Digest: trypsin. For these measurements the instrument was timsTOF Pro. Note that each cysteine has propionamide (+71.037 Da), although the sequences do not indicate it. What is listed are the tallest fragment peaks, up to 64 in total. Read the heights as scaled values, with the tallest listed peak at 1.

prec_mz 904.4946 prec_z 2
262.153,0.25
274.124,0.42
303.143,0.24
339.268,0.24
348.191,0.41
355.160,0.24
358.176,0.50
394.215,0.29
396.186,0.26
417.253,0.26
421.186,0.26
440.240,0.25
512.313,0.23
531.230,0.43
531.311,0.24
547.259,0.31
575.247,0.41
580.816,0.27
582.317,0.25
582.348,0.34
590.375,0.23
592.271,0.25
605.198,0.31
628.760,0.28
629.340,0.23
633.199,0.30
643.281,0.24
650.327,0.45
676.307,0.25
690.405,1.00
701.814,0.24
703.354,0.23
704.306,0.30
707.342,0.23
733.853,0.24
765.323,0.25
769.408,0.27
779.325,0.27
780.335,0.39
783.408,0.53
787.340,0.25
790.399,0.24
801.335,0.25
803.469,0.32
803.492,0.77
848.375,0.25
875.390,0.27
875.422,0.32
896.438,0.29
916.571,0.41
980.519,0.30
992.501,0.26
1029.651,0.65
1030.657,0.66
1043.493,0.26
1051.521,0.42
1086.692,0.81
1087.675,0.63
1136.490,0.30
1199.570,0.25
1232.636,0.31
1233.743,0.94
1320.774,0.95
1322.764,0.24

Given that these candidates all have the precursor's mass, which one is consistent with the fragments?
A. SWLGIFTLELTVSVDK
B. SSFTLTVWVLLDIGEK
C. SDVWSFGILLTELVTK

Candidate C. Count the b and y ions that match: 1 for A, 0 for B and 10 for C.

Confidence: 99%
Explained peaks: y6 = 690.405, y7 = 803.492, y8 = 916.571, y9 = 1029.651, y10 = 1086.692, y11 = 1233.743, y12 = 1320.774, y14²⁺ = 803.469, b5 = 575.247, b7 = 779.325, b6-H2O = 704.306, internal WSF = 421.186, y9+i = 1030.657